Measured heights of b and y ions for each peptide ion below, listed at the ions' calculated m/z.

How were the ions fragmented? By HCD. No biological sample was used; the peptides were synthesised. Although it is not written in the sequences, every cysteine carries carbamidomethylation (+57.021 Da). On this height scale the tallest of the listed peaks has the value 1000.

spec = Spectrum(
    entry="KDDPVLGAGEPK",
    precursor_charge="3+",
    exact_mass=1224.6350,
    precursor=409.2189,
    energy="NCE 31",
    mz_array=np.array([147.113, 187.108, 244.129, 244.166, 251.137, 279.648, 336.190, 359.156, 373.208, 398.714, 430.230, 456.209, 491.746, 501.267, 540.272, 555.277, 558.288, 668.361, 671.372, 725.383]),
    intensity_array=np.array([180, 20, 130, 1000, 30, 10, 20, 340, 20, 30, 240, 300, 20, 130, 20, 710, 800, 20, 240, 40]),
    ion=["y1", "y3(2+)", "b2", "y2", "y5(2+)", "y6(2+)", "y7(2+)", "b3", "y3", "b8(2+)", "y4", "b4", "b10(2+)", "y5", "b11(2+)", "b5", "y6", "b6", "y7", "b7"]
)

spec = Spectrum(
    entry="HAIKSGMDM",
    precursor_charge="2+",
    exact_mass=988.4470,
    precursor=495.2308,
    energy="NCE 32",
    mz_array=np.array([150.058, 209.103, 265.085, 297.672, 322.187, 363.192, 396.126, 420.705, 450.282, 537.314, 540.179, 594.336, 668.274, 725.376, 781.358, 840.403, 852.395]),
    intensity_array=np.array([351, 1000, 419, 41, 243, 68, 27, 676, 68, 41, 81, 68, 311, 122, 406, 95, 378]),
    ion=["y1", "b2", "y2", "b6(2+)", "b3", "b7(2+)", "y3", "b8(2+)", "b4", "b5", "y5", "b6", "y6", "b7", "y7", "b8", "y8"]
)

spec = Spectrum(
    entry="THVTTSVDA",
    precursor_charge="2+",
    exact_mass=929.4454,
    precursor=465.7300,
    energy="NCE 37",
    mz_array=np.array([205.082, 239.114, 338.182, 439.230, 492.230, 540.278, 627.310, 841.405]),
    intensity_array=np.array([690, 1000, 850, 210, 20, 60, 160, 20]),
    ion=["y2", "b2", "b3", "b4", "y5", "b5", "b6", "b8"]
)

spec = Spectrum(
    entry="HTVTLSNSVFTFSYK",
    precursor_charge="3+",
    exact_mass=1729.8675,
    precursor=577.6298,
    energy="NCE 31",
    mz_array=np.array([147.113, 239.114, 310.176, 320.177, 338.182, 377.198, 396.700, 397.208, 420.714, 439.230, 544.277, 552.314, 639.346, 645.324, 753.389, 792.393, 840.421, 891.461, 939.489, 978.493, 1092.536]),
    intensity_array=np.array([80, 90, 90, 30, 60, 10, 30, 160, 120, 160, 180, 180, 120, 270, 130, 1000, 170, 130, 30, 90, 20]),
    ion=["y1", "b2", "y2", "b6(2+)", "b3", "b7(2+)", "y6(2+)", "y3", "b8(2+)", "b4", "y4", "b5", "b6", "y5", "b7", "y6", "b8", "y7", "b9", "y8", "y9"]
)

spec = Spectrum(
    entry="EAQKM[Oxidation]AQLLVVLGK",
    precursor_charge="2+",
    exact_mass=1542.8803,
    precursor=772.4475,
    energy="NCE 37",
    mz_array=np.array([147.113, 201.087, 204.134, 317.218, 329.146, 402.189, 416.287, 458.731, 515.273, 515.355, 564.808, 608.378, 628.439, 675.313, 741.523, 803.372, 869.582, 916.456, 940.619, 1029.540, 1087.654, 1128.608]),
    intensity_array=np.array([470, 30, 1000, 830, 140, 110, 510, 280, 110, 210, 30, 160, 100, 40, 90, 150, 40, 170, 150, 150, 40, 40]),
    ion=["y1", "b2", "y2", "y3", "b3", "b7(2+)", "y4", "b8(2+)", "b9(2+)", "y5", "b10(2+)", "y11(2+)", "y6", "b6", "y7", "b7", "y8", "b8", "y9", "b9", "y10", "b10"]
)

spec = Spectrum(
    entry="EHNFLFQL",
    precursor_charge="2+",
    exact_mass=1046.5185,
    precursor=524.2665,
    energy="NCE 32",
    mz_array=np.array([132.102, 260.160, 267.109, 381.152, 528.220, 641.304, 788.373, 916.431]),
    intensity_array=np.array([410, 160, 290, 310, 730, 1000, 390, 50]),
    ion=["y1", "y2", "b2", "b3", "b4", "b5", "b6", "b7"]
)

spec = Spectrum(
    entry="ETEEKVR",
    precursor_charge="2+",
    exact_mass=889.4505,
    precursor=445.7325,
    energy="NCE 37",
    mz_array=np.array([175.119, 274.187, 402.282, 531.325, 660.367, 761.415]),
    intensity_array=np.array([1000, 520, 560, 730, 550, 120]),
    ion=["y1", "y2", "y3", "y4", "y5", "y6"]
)

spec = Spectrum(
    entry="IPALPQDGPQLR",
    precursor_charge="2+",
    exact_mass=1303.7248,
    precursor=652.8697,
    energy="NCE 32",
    mz_array=np.array([175.119, 211.144, 282.181, 395.265, 455.741, 512.283, 513.314, 570.336, 596.328, 685.363, 813.421, 910.474, 1023.558, 1094.595, 1191.648]),
    intensity_array=np.array([30, 110, 640, 100, 280, 70, 20, 310, 150, 70, 50, 1000, 60, 120, 40]),
    ion=["y1", "b2", "b3", "b4", "y8(2+)", "y9(2+)", "y4", "y5", "y11(2+)", "y6", "y7", "y8", "y9", "y10", "y11"]
)

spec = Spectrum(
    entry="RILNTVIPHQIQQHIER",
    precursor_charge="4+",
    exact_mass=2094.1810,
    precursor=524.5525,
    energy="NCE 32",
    mz_array=np.array([175.119, 249.163, 270.192, 277.656, 299.687, 304.162, 349.221, 383.277, 396.879, 417.246, 429.230, 462.257, 466.925, 497.319, 522.819, 526.286, 554.305, 560.322, 586.849, 594.815, 598.367, 643.342, 682.363, 697.436, 699.884, 707.420, 749.418, 771.449, 923.506, 1051.564, 1188.623]),
    intensity_array=np.array([90, 20, 20, 30, 70, 60, 50, 40, 130, 110, 450, 40, 40, 120, 10, 80, 120, 10, 30, 470, 600, 1000, 70, 570, 130, 30, 20, 20, 120, 160, 20]),
    ion=["y1", "b4(2+)", "b2", "y4(2+)", "b5(2+)", "y2", "b6(2+)", "b3", "y9(3+)", "y3", "y10(3+)", "y7(2+)", "y11(3+)", "b4", "b9(2+)", "y8(2+)", "y4", "b14(3+)", "b10(2+)", "y9(2+)", "b5", "y10(2+)", "y5", "b6", "y11(2+)", "b12(2+)", "y12(2+)", "b13(2+)", "y7", "y8", "y9"]
)

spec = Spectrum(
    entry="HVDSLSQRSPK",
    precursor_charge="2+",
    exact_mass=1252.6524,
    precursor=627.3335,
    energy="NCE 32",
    mz_array=np.array([237.135, 244.166, 352.162, 487.299, 505.754, 558.804, 702.389, 815.473, 902.505, 1017.532, 1116.601]),
    intensity_array=np.array([670, 80, 180, 40, 80, 130, 90, 70, 320, 1000, 230]),
    ion=["b2", "y2", "b3", "y4", "b9(2+)", "y10(2+)", "y6", "y7", "y8", "y9", "y10"]
)